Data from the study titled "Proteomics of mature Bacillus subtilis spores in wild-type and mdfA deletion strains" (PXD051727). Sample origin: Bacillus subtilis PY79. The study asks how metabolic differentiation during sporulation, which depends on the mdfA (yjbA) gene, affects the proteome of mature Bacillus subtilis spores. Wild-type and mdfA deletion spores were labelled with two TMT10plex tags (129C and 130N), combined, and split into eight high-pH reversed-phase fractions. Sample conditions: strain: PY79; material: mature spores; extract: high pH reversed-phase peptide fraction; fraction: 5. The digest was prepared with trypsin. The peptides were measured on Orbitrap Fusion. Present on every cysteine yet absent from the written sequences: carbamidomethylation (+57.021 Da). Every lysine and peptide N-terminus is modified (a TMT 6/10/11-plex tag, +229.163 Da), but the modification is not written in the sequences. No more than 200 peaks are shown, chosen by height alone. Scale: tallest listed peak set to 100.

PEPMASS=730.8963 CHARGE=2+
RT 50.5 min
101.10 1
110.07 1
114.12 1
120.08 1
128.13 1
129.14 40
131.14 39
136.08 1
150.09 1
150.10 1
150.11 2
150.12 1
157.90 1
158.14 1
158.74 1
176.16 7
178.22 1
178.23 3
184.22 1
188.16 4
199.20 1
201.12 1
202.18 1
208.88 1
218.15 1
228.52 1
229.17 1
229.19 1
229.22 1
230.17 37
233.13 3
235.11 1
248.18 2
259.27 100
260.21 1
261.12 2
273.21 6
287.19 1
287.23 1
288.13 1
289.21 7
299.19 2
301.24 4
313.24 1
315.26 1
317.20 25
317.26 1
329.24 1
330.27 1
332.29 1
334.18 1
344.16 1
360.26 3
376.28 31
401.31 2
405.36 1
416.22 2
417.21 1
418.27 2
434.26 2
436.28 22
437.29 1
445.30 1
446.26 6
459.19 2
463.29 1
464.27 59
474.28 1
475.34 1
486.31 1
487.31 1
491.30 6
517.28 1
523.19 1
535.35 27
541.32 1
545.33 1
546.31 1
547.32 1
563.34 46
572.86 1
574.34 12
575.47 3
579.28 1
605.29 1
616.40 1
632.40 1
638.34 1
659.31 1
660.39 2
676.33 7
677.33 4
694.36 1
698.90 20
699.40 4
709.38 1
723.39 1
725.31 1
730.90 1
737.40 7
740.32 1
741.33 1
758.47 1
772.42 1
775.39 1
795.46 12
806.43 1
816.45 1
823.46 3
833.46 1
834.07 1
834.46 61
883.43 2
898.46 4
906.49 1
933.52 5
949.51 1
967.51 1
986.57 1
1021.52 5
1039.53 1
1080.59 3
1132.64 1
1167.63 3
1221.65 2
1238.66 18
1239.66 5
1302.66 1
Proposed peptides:
#1 SFVPYM[Oxidation]DK (near certain, 99%)
Modified residues: oxidation on M6 | Formula: C62[13C]8H107N11[15N]2O18S | Calculated mass: 1459.7787 Da | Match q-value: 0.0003 | Protein: ATP synthase gamma chain (atpG, P37810) | Position in protein: 41-48
Annotation: 120.08 [immonium F] | 128.13 [reporter] | 129.14 [reporter] | 131.14 [reporter] | 136.08 [immonium Y] | 230.17 [cleaved tag] | 289.21 [a1] | 317.20 [b1] | 376.28 [y1] | 436.28 [a2] | 446.26 [b2-H2O] | 464.27 [b2] | 474.28 [y2-NH3] | 491.30 [y2] | 523.19 [int(PYM[Oxidation]D)] | 535.35 [a3] | 545.33 [b3-H2O] | 563.34 [b3] | 574.34 [y3-CH4SO] | 632.40 [a4] | 638.34 [y3] | 660.39 [b4] | 698.90 [prec-CH4SO++] | 699.40 [prec-CH4SO++ M+1] | 730.90 [prec++] | 737.40 [y4-CH4SO] | 795.46 [a5] | 823.46 [b5] | 834.46 [y5-CH4SO] | 898.46 [y5] | 906.49 [b6-CH4SO] | 933.52 [y6-CH4SO] | 1021.52 [b7-CH4SO] | 1080.59 [y7-CH4SO]